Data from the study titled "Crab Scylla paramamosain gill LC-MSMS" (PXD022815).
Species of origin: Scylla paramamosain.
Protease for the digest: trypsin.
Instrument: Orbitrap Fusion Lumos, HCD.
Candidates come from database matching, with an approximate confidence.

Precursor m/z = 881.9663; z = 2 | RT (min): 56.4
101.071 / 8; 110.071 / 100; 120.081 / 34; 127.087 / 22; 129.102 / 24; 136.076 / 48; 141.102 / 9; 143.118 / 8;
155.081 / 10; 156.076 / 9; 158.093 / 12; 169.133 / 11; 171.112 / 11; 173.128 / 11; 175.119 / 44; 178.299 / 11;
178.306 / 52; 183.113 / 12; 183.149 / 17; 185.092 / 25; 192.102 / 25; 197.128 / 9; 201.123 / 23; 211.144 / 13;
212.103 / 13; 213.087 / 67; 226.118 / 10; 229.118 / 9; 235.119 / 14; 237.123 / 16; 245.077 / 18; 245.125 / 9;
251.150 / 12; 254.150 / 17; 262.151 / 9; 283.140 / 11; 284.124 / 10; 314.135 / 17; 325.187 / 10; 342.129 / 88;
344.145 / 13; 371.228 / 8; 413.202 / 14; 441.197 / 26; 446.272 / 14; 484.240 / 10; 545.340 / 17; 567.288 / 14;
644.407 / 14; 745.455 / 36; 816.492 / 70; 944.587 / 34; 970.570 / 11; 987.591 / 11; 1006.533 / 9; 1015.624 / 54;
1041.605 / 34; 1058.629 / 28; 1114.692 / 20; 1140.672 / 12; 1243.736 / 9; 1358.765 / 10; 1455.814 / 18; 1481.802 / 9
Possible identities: unidentified
Measured neutral mass: 1761.918 Da